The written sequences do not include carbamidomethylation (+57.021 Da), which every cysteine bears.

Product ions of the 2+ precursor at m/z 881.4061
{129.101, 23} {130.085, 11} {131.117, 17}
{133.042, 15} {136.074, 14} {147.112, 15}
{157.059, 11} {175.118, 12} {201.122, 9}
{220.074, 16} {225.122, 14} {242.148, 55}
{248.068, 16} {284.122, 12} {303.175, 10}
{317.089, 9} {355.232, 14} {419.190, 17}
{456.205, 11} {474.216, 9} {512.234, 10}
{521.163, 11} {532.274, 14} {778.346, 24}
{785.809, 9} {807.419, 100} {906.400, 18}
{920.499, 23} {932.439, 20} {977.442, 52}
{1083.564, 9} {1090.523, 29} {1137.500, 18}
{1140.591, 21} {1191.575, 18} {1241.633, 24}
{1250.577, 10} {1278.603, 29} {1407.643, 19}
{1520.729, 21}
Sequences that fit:
#1 CSSGETGYIPASYIEK (90%)
Modified residues: only the fixed ones
Elemental formula: C76H116N18O28S
Calculated mass: 1760.7927 Da
Intensity explained: 43%
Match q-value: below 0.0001
Protein: NCK interacting protein with SH3 domain (NCKIPSD, A0A671YPU9)
Residues: 40-55
Stretches of unproven order: C1-S2, S3-E5, P10-E15
Fragment assignments: y(1)-H2O = 129.101 | y(1)-NH3 = 130.085 | a(1) = 133.042 | immonium Y = 136.074 | y(1) = 147.112 | a(2) = 220.074 | b(2) = 248.068 | b(3)-H2O = 317.089 | internal-PASY = 419.190 | b(5) = 521.163 | internal-PASYI = 532.274 | y(7) = 807.419 | y(8) = 920.499 | y(9) = 1083.564 | y(10) = 1140.591 | y(11) = 1241.633

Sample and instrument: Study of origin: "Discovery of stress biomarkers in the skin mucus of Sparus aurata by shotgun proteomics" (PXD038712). Species: Sparus aurata. Recorded for this sample: material: skin mucus; treatment: hypoxia. The proteins were cleaved with trypsin. Spectra from Q Exactive.